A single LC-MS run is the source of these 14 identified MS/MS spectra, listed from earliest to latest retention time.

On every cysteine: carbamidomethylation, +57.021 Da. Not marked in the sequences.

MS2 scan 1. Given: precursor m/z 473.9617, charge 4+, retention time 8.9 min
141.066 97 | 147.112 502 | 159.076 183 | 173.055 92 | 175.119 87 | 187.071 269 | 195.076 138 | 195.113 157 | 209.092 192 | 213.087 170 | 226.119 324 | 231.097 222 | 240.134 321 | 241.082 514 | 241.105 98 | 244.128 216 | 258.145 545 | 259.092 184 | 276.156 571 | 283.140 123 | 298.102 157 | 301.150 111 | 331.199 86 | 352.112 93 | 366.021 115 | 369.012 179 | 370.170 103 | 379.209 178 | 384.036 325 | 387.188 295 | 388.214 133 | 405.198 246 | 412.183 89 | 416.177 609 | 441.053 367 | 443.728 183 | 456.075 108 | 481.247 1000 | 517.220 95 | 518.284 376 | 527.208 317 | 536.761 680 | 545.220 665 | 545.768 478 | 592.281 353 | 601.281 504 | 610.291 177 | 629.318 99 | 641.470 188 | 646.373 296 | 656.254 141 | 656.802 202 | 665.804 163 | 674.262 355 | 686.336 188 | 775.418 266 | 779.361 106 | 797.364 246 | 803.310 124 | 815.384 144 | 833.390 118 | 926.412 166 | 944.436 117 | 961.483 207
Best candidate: DKGDEEEEGEEKLEEK
Confidence: firm, 99%
Competing matches: none
Calculated mass: 1891.8171 Da; Protein match: Calnexin (CANX, P24643)
Peak identities: 147.112 is y1, 276.156 is y2, 405.198 is y3, 518.284 is y4, 646.373 is y5, 775.418 is y6, 388.214 is y6 2+, 961.483 is y8, 481.247 is y8 2+, 545.768 is y9 2+, 610.291 is y10 2+, 244.128 is b2, 301.150 is b3, 416.177 is b4, 545.220 is b5, 674.262 is b6, 803.310 is b7, 258.145 is y2-H2O, 387.188 is y3-H2O, 379.209 is y6-H2O 2+, 443.728 is y7-H2O 2+, 536.761 is y9-H2O 2+, 601.281 is y10-H2O 2+, 665.804 is y11-H2O 2+, 226.119 is b2-H2O, 283.140 is b3-H2O, 527.208 is b5-H2O, 656.254 is b6-H2O, 159.076 is EG-CO internal, 173.055 is GD internal, 187.071 is EG internal, 231.097 is EE-CO internal, 241.082 is EE-H2O internal, 259.092 is EE internal

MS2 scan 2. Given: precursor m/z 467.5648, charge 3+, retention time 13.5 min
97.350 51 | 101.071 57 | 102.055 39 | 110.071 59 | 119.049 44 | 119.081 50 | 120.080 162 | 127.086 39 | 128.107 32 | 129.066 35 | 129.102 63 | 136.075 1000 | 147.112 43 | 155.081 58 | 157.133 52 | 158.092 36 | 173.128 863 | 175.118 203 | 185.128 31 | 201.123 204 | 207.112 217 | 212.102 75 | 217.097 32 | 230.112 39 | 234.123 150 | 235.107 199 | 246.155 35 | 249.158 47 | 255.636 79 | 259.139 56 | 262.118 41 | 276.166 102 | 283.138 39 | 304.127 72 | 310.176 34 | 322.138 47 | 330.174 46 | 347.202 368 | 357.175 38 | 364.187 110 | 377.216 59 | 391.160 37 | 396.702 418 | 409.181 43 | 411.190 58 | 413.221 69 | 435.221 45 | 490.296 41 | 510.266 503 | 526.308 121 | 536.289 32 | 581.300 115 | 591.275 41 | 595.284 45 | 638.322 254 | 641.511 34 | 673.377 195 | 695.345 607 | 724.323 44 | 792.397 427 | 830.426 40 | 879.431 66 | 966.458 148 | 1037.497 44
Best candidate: SLYASSPGGAYATR
Confidence: firm, 99%
Competing matches: none
Calculated mass: 1399.6732 Da
Peak identities: 175.118 is y1, 276.166 is y2, 347.202 is y3, 510.266 is y4, 255.636 is y4 2+, 581.300 is y5, 638.322 is y6, 695.345 is y7, 792.397 is y8, 396.702 is y8 2+, 879.431 is y9, 966.458 is y10, 1037.497 is y11, 201.123 is b2, 364.187 is b3, 435.221 is b4, 158.092 is y1-NH3, 259.139 is y2-NH3, 330.174 is y3-NH3, 591.275 is b6-H2O, 173.128 is a2, 101.071 is GA-CO internal, 127.086 is PG-CO internal, 129.066 is GA internal, 155.081 is PG internal, 207.112 is YA-CO internal, 212.102 is PGG internal, 235.107 is YA internal, 283.138 is PGGA internal, 304.127 is YAS-H2O internal, 322.138 is YAS internal, 136.075 is imm. Y

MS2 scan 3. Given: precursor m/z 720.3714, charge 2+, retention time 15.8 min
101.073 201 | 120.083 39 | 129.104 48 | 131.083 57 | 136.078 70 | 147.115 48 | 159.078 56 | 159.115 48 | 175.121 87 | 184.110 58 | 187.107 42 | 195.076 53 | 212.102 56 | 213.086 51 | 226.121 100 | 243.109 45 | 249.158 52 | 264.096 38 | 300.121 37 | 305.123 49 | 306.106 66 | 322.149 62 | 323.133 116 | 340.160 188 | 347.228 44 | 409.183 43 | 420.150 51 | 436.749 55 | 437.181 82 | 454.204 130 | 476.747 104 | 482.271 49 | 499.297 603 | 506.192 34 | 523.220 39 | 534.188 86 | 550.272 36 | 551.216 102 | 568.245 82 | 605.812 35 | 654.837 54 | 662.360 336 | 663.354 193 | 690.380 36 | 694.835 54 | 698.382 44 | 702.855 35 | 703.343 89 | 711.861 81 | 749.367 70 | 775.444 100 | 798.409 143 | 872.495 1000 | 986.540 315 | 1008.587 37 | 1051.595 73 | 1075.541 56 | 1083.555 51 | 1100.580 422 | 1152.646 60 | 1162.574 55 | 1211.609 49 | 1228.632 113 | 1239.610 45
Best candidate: NPQNNPIYPNLR
Confidence: firm, 99%
Competing matches: none
Calculated mass: 1438.7317 Da; Protein match: Aminopeptidase N (ANPEP, P79143)
Peak identities: 175.121 is y1, 499.297 is y4, 662.360 is y5, 775.444 is y6, 872.495 is y7, 436.749 is y7 2+, 986.540 is y8, 1100.580 is y9, 1228.632 is y10, 663.354 is y11 2+, 212.102 is b2, 340.160 is b3, 454.204 is b4, 568.245 is b5, 482.271 is y4-NH3, 1083.555 is y9-NH3, 1211.609 is y10-NH3, 654.837 is y11-NH3 2+, 195.076 is b2-NH3, 322.149 is b3-H2O, 323.133 is b3-NH3, 437.181 is b4-NH3, 551.216 is b5-NH3, 184.110 is a2, 711.861 is precursor-NH3 2+, 243.109 is QN internal, 698.382 is PIYPNL internal, 136.078 is imm. Y

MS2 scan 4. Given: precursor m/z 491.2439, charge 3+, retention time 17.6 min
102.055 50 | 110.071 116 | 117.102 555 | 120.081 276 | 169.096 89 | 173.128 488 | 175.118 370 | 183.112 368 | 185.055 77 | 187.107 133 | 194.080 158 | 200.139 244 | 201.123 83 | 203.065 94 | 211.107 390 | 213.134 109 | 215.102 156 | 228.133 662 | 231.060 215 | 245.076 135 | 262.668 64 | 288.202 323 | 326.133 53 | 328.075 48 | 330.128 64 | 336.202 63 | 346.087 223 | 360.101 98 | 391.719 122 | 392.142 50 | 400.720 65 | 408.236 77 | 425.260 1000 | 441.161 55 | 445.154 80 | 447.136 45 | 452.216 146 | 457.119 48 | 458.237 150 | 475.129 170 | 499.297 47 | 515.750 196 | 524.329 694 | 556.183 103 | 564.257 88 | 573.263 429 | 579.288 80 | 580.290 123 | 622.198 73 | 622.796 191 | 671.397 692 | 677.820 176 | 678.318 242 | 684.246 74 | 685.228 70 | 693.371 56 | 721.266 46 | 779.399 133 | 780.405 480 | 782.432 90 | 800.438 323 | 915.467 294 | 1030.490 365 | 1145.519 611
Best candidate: VQVDDDEFVHLR
Confidence: firm, 99%
Competing matches: none
Calculated mass: 1470.7103 Da; Protein match: Cystatin B (CSTB, A0A8C0PP51)
Peak identities: 175.118 is y1, 288.202 is y2, 425.260 is y3, 213.134 is y3 2+, 524.329 is y4, 262.668 is y4 2+, 671.397 is y5, 336.202 is y5 2+, 800.438 is y6, 400.720 is y6 2+, 915.467 is y7, 458.237 is y7 2+, 1030.490 is y8, 515.750 is y8 2+, 1145.519 is y9, 573.263 is y9 2+, 622.796 is y10 2+, 228.133 is b2, 408.236 is y3-NH3, 782.432 is y6-H2O, 391.719 is y6-H2O 2+, 564.257 is y9-H2O 2+, 677.820 is y11-H2O 2+, 678.318 is y11-NH3 2+, 211.107 is b2-NH3, 200.139 is a2, 187.107 is VD-CO internal, 203.065 is DD-CO internal, 215.102 is VD internal, 231.060 is DD internal, 245.076 is DE internal, 330.128 is VDD internal, 346.087 is DDD internal, 360.101 is DDE internal, 392.142 is DEF internal, 445.154 is VDDD internal, 475.129 is DDDE internal, 102.055 is imm. E, 110.071 is imm. H, 120.081 is imm. F

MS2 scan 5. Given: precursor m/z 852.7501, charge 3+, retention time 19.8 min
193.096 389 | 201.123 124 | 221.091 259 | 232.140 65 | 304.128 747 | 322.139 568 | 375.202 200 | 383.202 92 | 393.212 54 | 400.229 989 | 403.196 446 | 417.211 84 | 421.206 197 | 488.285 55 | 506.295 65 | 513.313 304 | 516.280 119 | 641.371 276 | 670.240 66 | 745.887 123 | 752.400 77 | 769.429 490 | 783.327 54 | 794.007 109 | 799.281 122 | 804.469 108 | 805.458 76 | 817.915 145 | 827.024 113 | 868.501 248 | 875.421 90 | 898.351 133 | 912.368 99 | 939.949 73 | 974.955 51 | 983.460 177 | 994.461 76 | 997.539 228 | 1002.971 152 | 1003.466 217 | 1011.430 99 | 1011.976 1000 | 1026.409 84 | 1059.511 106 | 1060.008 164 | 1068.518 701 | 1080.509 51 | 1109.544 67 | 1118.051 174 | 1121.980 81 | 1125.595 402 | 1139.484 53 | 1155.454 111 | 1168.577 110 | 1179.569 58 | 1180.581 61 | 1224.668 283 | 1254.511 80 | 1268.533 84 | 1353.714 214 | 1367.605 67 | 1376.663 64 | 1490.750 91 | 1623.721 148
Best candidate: GYTVLGSEDGSHEVQEVQQLPAGR
Confidence: firm, 99%
Competing matches: none
Calculated mass: 2555.2252 Da
Peak identities: 232.140 is y2, 400.229 is y4, 513.313 is y5, 641.371 is y6, 769.429 is y7, 868.501 is y8, 997.539 is y9, 1125.595 is y10, 1224.668 is y11, 1353.714 is y12, 745.887 is y13 2+, 817.915 is y15 2+, 875.421 is y16 2+, 939.949 is y17 2+, 983.460 is y18 2+, 1011.976 is y19 2+, 1068.518 is y20 2+, 1118.051 is y21 2+, 1168.577 is y22 2+, 221.091 is b2, 322.139 is b3, 421.206 is b4, 383.202 is y4-NH3, 752.400 is y7-NH3, 974.955 is y18-NH3 2+, 1002.971 is y19-H2O 2+, 1003.466 is y19-NH3 2+, 1059.511 is y20-H2O 2+, 1060.008 is y20-NH3 2+, 1109.544 is y21-NH3 2+, 304.128 is b3-H2O, 403.196 is b4-H2O, 516.280 is b5-H2O, 193.096 is a2, 393.212 is a4, 201.123 is TV internal

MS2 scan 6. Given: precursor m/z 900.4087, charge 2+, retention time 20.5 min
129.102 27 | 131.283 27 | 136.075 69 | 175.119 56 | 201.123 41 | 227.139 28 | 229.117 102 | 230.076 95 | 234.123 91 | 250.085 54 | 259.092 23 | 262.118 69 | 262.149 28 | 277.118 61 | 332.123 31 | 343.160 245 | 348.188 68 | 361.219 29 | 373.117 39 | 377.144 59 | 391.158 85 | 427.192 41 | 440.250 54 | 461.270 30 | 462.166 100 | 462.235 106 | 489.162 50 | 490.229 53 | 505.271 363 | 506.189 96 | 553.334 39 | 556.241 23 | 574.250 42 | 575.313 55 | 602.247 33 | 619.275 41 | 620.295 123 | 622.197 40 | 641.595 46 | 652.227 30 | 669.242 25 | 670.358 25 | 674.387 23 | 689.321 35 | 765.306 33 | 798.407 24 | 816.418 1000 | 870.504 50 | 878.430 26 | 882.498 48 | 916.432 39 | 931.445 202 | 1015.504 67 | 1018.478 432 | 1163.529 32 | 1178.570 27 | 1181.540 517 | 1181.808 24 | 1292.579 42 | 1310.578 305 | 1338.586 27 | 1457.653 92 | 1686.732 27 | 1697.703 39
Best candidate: IDNFEYSDPVDGSVSR
Confidence: firm, 99%
Competing matches: none
Calculated mass: 1798.8010 Da
Peak identities: 175.119 is y1, 262.149 is y2, 361.219 is y3, 505.271 is y5, 620.295 is y6, 816.418 is y8, 931.445 is y9, 1018.478 is y10, 1181.540 is y11, 1310.578 is y12, 1457.653 is y13, 1686.732 is y15, 229.117 is b2, 343.160 is b3, 490.229 is b4, 619.275 is b5, 798.407 is y8-H2O, 1163.529 is y11-H2O, 1292.579 is y12-H2O, 602.247 is b5-NH3, 765.306 is b6-NH3, 201.123 is a2, 462.235 is a4, 230.076 is DN internal, 234.123 is NF-CO internal, 262.118 is NF internal, 277.118 is FE internal, 377.144 is DNF internal, 391.158 is NFE internal, 506.189 is DNFE internal, 136.075 is imm. Y

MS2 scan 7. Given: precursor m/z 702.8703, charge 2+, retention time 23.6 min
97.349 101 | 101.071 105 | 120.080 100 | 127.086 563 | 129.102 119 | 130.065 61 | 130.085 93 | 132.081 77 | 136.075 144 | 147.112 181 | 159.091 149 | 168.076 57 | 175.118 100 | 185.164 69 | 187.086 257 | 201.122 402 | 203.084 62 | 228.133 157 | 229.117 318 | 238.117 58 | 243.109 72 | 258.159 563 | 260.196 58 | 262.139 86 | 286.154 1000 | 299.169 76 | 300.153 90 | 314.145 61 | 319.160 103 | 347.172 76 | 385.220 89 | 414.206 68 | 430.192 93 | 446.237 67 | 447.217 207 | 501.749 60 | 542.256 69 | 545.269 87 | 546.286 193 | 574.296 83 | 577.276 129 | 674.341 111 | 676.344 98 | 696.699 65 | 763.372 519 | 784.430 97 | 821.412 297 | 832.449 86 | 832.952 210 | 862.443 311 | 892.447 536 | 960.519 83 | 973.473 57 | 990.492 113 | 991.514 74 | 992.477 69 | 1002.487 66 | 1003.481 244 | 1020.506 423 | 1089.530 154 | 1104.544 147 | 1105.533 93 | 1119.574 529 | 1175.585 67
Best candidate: VWVQAFQVQGDK
Confidence: firm, 99%
Competing matches: none
Calculated mass: 1403.7197 Da; Protein match: Lysosome-associated membrane glycoprotein 1 (LAMP1, A0A8C0S792)
Peak identities: 147.112 is y1, 262.139 is y2, 319.160 is y3, 447.217 is y4, 546.286 is y5, 674.341 is y6, 821.412 is y7, 892.447 is y8, 1020.506 is y9, 1119.574 is y10, 286.154 is b2, 385.220 is b3, 129.102 is y1-H2O, 130.085 is y1-NH3, 430.192 is y4-NH3, 1002.487 is y9-H2O, 1003.481 is y9-NH3, 501.749 is y9-H2O 2+, 258.159 is a2, 228.133 is VQ internal, 299.169 is VQA internal, 347.172 is QAF internal, 446.237 is VQAF internal, 101.071 is imm. Q, 120.080 is imm. F, 159.091 is imm. W

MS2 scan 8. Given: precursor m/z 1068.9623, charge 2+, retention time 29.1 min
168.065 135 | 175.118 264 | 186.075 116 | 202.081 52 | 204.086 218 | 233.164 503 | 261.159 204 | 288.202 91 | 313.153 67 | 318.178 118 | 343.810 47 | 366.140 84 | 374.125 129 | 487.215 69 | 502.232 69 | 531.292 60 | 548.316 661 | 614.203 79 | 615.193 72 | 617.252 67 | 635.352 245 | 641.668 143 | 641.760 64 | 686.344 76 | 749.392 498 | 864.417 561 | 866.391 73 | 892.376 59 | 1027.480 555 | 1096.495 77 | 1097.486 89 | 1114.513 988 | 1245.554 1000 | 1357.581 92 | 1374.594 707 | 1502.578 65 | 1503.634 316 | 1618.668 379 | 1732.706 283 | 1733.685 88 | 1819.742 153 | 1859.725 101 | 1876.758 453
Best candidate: FLGSNDEEMSYDNSPYIR
Confidence: firm, 99%
Competing matches: none
Calculated mass: 2135.9106 Da
Peak identities: 175.118 is y1, 288.202 is y2, 548.316 is y4, 635.352 is y5, 749.392 is y6, 864.417 is y7, 1027.480 is y8, 1114.513 is y9, 1245.554 is y10, 1374.594 is y11, 1503.634 is y12, 1618.668 is y13, 1732.706 is y14, 1819.742 is y15, 1876.758 is y16, 261.159 is b2, 318.178 is b3, 1502.578 is b13, 531.292 is y4-NH3, 1096.495 is y9-H2O, 1097.486 is y9-NH3, 1859.725 is y16-NH3, 502.232 is b5-NH3, 617.252 is b6-NH3, 233.164 is a2, 202.081 is SN internal

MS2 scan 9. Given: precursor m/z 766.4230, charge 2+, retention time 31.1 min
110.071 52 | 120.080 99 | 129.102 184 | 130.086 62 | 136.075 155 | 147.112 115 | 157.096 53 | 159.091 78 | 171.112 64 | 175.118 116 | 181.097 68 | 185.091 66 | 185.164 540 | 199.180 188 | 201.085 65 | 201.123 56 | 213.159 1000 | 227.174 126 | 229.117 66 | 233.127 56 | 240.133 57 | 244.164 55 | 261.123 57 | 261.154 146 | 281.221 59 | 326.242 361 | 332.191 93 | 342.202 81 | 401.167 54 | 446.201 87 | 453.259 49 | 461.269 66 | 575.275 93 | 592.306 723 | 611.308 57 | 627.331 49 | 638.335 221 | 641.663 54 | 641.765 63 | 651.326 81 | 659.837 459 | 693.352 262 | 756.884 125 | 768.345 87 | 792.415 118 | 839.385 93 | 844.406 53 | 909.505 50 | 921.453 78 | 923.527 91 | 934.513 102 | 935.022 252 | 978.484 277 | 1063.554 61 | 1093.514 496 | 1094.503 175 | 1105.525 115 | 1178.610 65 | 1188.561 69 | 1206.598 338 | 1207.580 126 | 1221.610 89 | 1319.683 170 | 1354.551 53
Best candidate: VLLLDGEVTPYANK
Confidence: firm, 99%
Competing matches: none
Calculated mass: 1530.8294 Da
Peak identities: 147.112 is y1, 261.154 is y2, 332.191 is y3, 592.306 is y5, 693.352 is y6, 792.415 is y7, 921.453 is y8, 978.484 is y9, 1093.514 is y10, 1206.598 is y11, 1319.683 is y12, 213.159 is b2, 326.242 is b3, 129.102 is y1-H2O, 130.086 is y1-NH3, 575.275 is y5-NH3, 185.164 is a2, 199.180 is LL-CO internal, 201.123 is VT internal, 227.174 is LL internal, 229.117 is LD internal, 233.127 is PY-CO internal, 261.123 is PY internal, 342.202 is LLD internal, 401.167 is DGEV internal, 446.201 is PYAN internal, 136.075 is imm. Y

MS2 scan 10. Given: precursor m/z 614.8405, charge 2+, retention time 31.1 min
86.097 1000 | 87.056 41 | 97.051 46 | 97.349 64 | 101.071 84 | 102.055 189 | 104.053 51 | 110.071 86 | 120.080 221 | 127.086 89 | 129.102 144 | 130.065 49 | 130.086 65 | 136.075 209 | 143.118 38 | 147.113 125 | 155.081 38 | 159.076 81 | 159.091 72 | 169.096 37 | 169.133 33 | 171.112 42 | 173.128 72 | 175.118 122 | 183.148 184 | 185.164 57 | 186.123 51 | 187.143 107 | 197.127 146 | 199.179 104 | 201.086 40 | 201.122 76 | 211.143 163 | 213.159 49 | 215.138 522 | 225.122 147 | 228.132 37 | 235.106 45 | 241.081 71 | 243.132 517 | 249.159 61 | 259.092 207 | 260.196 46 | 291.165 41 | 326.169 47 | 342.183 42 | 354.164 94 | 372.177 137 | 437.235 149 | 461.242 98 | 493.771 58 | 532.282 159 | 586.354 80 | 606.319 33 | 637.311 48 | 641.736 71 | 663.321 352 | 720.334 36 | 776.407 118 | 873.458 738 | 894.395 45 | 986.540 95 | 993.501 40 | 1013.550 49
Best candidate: EILPLMAAAGSR
Confidence: firm, 99%
Competing matches: none
Calculated mass: 1227.6645 Da
Peak identities: 175.118 is y1, 461.242 is y5, 532.282 is y6, 663.321 is y7, 776.407 is y8, 873.458 is y9, 437.235 is y9 2+, 986.540 is y10, 493.771 is y10 2+, 243.132 is b2, 225.122 is b2-H2O, 102.055 is a1, 215.138 is a2, 606.319 is precursor-NH3 2+, 183.148 is LP-CO internal, 211.143 is LP internal, 342.183 is PLM internal, 86.097 is imm. L/I, 104.053 is imm. M

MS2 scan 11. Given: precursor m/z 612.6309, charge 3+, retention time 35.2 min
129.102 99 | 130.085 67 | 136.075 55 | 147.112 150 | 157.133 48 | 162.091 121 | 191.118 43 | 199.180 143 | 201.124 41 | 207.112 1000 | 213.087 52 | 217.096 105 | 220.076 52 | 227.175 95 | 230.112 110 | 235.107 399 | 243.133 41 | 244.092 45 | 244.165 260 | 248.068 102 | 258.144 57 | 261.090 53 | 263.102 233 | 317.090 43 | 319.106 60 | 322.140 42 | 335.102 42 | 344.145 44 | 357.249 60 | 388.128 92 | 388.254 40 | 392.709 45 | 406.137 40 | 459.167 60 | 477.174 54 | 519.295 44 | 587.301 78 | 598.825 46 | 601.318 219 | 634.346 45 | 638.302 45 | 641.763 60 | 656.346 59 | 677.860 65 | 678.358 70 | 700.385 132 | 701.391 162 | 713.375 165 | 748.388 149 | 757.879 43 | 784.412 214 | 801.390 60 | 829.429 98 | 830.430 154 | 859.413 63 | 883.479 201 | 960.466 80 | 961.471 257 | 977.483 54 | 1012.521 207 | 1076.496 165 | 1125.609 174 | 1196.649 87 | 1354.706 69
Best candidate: SFSCSAALEVAGHMLQK
Confidence: firm, 99%
Competing matches: none
Calculated mass: 1834.8706 Da; Protein match: Intercellular adhesion molecule 1 (ICAM1, P33729)
Peak identities: 147.112 is y1, 388.254 is y3, 519.295 is y4, 656.346 is y5, 713.375 is y6, 784.412 is y7, 392.709 is y7 2+, 883.479 is y8, 1012.521 is y9, 1125.609 is y10, 1196.649 is y11, 598.825 is y11 2+, 634.346 is y12 2+, 1354.706 is y13, 677.860 is y13 2+, 757.879 is y14 2+, 801.390 is y15 2+, 235.107 is b2, 322.140 is b3, 129.102 is y1-H2O, 130.085 is y1-NH3, 258.144 is y2-NH3, 217.096 is b2-H2O, 207.112 is a2, 220.076 is SC-CO internal, 230.112 is SAA internal, 243.133 is LE internal, 248.068 is SC internal, 317.090 is SCS-H2O internal, 319.106 is CSA internal, 335.102 is SCS internal, 406.137 is SCSA internal, 678.358 is y13 2+ M+1

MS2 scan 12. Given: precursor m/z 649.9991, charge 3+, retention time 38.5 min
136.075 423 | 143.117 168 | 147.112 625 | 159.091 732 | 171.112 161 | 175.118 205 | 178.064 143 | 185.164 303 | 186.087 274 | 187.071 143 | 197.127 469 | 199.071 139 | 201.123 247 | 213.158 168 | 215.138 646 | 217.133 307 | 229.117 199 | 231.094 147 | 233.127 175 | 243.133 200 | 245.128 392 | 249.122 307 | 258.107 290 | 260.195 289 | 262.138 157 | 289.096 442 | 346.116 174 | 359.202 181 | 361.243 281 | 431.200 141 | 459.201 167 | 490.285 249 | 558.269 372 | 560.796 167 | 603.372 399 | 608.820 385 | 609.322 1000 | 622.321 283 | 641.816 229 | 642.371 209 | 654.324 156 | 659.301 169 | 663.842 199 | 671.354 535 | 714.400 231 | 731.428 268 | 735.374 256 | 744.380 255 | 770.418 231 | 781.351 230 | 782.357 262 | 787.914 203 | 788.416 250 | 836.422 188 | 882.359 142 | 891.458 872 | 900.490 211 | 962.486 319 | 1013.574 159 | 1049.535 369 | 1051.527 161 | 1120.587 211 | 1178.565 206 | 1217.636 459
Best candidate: VLCQGLVESACQLETLK
Confidence: firm, 99%
Competing matches: none
Calculated mass: 1946.9805 Da; Protein match: Ribonuclease/angiogenin inhibitor 1 (RNH1, A0A8C0TL53)
Peak identities: 147.112 is y1, 260.195 is y2, 361.243 is y3, 490.285 is y4, 603.372 is y5, 731.428 is y6, 891.458 is y7, 962.486 is y8, 1049.535 is y9, 1178.565 is y10, 213.158 is b2, 558.269 is b5, 671.354 is b6, 770.418 is b7, 714.400 is y6-NH3, 654.324 is b6-NH3, 185.164 is a2, 346.116 is CQG internal, 459.201 is LCQG internal

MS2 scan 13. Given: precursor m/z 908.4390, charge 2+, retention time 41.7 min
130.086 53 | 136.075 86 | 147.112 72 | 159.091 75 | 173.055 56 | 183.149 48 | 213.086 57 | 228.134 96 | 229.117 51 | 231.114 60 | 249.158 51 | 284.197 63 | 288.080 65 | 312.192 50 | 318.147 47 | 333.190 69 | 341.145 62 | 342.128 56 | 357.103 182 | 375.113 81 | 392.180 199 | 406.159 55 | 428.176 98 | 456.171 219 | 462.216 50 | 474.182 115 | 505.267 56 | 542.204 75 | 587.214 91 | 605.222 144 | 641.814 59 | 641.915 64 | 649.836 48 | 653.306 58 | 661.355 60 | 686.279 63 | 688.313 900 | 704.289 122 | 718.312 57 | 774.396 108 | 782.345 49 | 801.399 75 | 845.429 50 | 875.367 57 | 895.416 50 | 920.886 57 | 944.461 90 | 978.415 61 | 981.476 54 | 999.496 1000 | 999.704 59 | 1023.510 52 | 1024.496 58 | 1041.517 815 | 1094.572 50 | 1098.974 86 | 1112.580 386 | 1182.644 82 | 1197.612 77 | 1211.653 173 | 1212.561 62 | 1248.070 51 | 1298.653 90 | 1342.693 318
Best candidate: DGDSVMVLPTIPEDEAK
Confidence: firm, 99%
Competing matches: none
Calculated mass: 1814.8608 Da; Protein match: Peroxiredoxin-6 (PRDX6, A0A8C0SEH4)
Peak identities: 147.112 is y1, 462.216 is y4, 688.313 is y6, 801.399 is y7, 999.496 is y9, 1112.580 is y10, 1211.653 is y11, 1342.693 is y12, 173.055 is b2, 288.080 is b3, 375.113 is b4, 474.182 is b5, 605.222 is b6, 704.289 is b7, 130.086 is y1-NH3, 1094.572 is y10-H2O, 357.103 is b4-H2O, 456.171 is b5-H2O, 587.214 is b6-H2O, 686.279 is b7-H2O, 231.114 is VM internal, 312.192 is LPT internal, 318.147 is SVM internal, 342.128 is PED internal, 542.204 is PEDEA internal

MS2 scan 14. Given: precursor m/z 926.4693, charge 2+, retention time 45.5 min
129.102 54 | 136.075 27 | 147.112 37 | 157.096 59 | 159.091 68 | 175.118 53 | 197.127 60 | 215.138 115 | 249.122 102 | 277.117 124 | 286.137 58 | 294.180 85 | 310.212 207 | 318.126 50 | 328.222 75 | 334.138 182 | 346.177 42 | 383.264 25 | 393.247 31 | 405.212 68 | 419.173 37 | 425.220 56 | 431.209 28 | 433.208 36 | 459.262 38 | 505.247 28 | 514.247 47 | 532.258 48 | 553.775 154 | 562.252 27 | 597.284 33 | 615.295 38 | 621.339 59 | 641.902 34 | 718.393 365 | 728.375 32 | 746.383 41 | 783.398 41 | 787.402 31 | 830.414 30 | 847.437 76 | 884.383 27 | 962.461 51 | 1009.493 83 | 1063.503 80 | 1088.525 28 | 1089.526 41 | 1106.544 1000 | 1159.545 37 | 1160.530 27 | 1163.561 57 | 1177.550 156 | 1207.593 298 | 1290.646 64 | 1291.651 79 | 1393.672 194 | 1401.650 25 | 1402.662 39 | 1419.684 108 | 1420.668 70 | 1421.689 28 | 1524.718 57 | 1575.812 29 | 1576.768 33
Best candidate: ITIMWTPPESTVTGYR
Confidence: firm, 99%
Competing matches: none
Calculated mass: 1850.9237 Da
Peak identities: 175.118 is y1, 783.398 is y7, 1009.493 is y9, 505.247 is y9 2+, 1106.544 is y10, 553.775 is y10 2+, 1207.593 is y11, 1393.672 is y12, 1524.718 is y13, 215.138 is b2, 328.222 is b3, 459.262 is b4, 746.383 is b6, 1088.525 is y10-H2O, 1089.526 is y10-NH3, 197.127 is b2-H2O, 310.212 is b3-H2O, 728.375 is b6-H2O, 318.126 is MW internal, 346.177 is TIM internal, 419.173 is MWT internal, 431.209 is IMW internal, 514.247 is PESTV internal, 532.258 is TIMW internal, 615.295 is PESTVT internal, 136.075 is imm. Y, 159.091 is imm. W
Further peaks fit a co-eluting peptide: FEGVELNTDEPPMVFK, charge 2, m/z 926.44; its peaks: 147.112 is y1, 277.117 is b2, 294.180 is y2, 334.138 is b3, 393.247 is y3, 433.208 is b4, 562.252 is b5, 621.339 is y5, 718.393 is y6, 847.437 is y7, 962.461 is y8, 1063.503 is y9, 1177.550 is y10, 1419.684 is y12

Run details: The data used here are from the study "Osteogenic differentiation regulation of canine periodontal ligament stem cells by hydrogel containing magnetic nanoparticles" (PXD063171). Source organism: Canis lupus lupus. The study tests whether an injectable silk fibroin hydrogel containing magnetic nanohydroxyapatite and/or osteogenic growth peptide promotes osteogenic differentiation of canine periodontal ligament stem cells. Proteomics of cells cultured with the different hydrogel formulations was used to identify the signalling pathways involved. Sample conditions: material: periodontal ligament stem cells. Protein digestion was performed with trypsin. MS used: Q Exactive.